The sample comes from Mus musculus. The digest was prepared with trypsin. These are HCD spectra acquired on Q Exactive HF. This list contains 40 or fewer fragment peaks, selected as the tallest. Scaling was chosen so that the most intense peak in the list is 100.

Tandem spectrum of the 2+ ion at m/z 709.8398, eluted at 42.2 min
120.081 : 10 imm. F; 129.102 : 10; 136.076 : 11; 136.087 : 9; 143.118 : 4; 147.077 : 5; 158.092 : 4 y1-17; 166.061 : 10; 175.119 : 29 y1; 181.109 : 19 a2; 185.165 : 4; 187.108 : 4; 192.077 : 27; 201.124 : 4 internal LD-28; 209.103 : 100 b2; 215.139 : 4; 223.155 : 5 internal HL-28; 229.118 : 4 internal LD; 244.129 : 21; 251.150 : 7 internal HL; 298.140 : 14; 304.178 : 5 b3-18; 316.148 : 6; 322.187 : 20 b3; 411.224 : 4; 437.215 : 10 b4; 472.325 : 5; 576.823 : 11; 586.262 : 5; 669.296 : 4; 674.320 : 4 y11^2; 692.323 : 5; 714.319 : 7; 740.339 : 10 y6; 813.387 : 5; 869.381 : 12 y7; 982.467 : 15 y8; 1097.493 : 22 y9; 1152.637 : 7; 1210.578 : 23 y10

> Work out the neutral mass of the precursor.
By the relation M = (m/z − 1.00728) × 2, M is 1417.665 Da.

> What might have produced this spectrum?
1. AHLDIEAFTMDR (confident)

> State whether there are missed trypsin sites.
Count: 0.

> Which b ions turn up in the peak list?
b2, b3 and b4.

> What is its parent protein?
Argininosuccinate synthase (Ass1, P16460), residues 293 to 304.

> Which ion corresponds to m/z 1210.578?
Peak m/z 1210.578 -> y10: the last 10 residues (LDIEAFTMDR), charge 1+.